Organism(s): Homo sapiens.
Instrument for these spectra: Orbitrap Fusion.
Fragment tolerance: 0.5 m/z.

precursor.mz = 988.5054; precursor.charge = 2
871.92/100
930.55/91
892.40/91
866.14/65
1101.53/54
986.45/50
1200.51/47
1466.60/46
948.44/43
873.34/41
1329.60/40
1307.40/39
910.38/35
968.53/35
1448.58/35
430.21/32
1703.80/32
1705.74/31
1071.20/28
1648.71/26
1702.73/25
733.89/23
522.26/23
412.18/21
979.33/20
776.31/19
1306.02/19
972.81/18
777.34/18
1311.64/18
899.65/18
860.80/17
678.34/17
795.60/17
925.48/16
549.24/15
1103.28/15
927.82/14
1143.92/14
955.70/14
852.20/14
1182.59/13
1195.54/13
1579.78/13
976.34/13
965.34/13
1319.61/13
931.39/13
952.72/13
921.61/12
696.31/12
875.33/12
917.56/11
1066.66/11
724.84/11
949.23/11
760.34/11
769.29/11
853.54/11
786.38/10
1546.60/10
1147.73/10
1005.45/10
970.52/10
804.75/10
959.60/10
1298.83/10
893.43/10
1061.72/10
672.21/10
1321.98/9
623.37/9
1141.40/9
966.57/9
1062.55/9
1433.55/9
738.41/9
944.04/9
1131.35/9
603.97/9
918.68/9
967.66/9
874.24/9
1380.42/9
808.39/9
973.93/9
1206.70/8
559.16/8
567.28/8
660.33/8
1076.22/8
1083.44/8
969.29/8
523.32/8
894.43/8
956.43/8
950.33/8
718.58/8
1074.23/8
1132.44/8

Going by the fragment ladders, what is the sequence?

Precursor m/z = 988.5054, charge = 2+, neutral mass = 1974.996 Da.

y ladder, starting at 19.018 for water plus a proton, read from the C-terminus:
y? 430.21: +411.19 = an unread stretch
y? 559.16: +128.95 = E
y? 672.21: +113.05 = L/I
y? 786.38: +114.17 = N
y? 873.34: +86.96 = S
y? 986.45: +113.11 = L/I
y? 1101.53: +115.08 = D
y? 1200.51: +98.98 = V
y? 1329.60: +129.09 = E
y? 1466.60: +137.00 = H
y? 1579.78: +113.18 = L/I
Remaining mass between the last y ion and MH+: 396.22 = an unread stretch

With a proton (1.007) as the starting point, the b ladder from the N-terminus reads:
b? 776.31: +775.30 = an unread stretch
b? 875.33: +99.02 = V
b? 1546.60: +671.27 = an unread stretch
Step from the last b ion to MH+ less water: 411.39 = an unread stretch

These singly charged ions give only part of the sequence: <396.22>LHEVDLSNLE<411.19>. I and L are not distinguished.

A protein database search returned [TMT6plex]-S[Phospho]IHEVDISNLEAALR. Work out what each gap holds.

The gap of 396.22 is [TMT6plex]-S[Phospho], calculated 396.161.
The gap of 411.19 is AALR, calculated 411.259.
The peptide's calculated mass is 1974.998 Da.

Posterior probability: 99%
Assignments:
412.18 b2-H3PO4 or y4-H2O
430.21 y4
549.24 b3-H3PO4
559.16 y5
672.21 y6
678.34 b4-H3PO4
724.84 b11-H3PO4++ or y13-H2O++
733.89 y13++
760.34 b12-H3PO4++
769.29 y7-NH3
776.31 b4
786.38 y7
873.34 y8
874.24 y8 isotope
875.33 b5
892.40 b6-H3PO4
893.43 b6-H3PO4 isotope
979.33 precursor-H2O++
986.45 y9
1005.45 b7-H3PO4
1083.44 y10-H2O
1101.53 y10
1182.59 y11-H2O
1200.51 y11
1319.61 b10-H3PO4
1329.60 y12
1448.58 b11-H3PO4
1466.60 y13
1546.60 b11
1579.78 y14
1703.80 b14-H3PO4